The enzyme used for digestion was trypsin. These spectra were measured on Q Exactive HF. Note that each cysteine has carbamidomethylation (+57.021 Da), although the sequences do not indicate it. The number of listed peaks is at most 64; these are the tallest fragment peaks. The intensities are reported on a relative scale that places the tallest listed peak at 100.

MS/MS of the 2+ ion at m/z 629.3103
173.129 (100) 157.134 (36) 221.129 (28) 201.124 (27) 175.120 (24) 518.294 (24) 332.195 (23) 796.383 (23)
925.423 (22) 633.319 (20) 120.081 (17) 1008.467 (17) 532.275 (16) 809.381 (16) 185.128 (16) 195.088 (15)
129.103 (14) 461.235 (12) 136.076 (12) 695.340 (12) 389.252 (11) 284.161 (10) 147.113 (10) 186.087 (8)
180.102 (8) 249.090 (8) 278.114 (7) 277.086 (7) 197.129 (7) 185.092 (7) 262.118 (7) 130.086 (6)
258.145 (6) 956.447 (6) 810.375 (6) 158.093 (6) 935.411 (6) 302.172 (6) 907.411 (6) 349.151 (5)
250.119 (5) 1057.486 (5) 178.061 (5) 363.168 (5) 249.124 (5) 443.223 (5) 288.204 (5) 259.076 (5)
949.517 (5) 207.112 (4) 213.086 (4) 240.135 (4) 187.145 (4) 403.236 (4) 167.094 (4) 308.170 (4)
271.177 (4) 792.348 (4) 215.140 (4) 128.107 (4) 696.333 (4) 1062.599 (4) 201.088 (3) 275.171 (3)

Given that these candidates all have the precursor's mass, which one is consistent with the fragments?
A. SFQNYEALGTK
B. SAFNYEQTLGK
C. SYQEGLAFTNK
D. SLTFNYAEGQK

D, SLTFNYAEGQK. Per candidate, the matched b and y ions number 2 for A, 1 for B, 1 for C and 11 for D.

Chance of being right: 99%
Fragment assignments:
120.08: imm F
129.10: y1-H2O
130.09: y1-NH3
136.08: imm Y
147.11: y1
158.09: int(GQ-CO)
173.13: a2
186.09: int(GQ)
187.15: int(LT-CO)
197.13: int(LT-H2O)
201.09: int(AE)
201.12: b2
215.14: int(LT)
221.13: int(TF-CO)
249.12: int(TF)
250.12: int(NY-CO)
258.15: y2-NH3
262.12: int(FN)
275.17: y2
278.11: int(NY)
284.16: b3-H2O
302.17: b3
332.20: y3
349.15: int(NYA)
363.17: int(TFN)
443.22: y4-H2O
461.24: y4
532.28: y5
695.34: y6
792.35: y7-NH3
809.38: y7
956.45: y8
1057.49: y9
Probable co-eluting peptide: ALM[Oxidation]EYDETLR [z=2] - y1 175.12, b2 185.13, y2 288.20, y3 389.25, y4 518.29, y5 633.32, y6 796.38, y7 925.42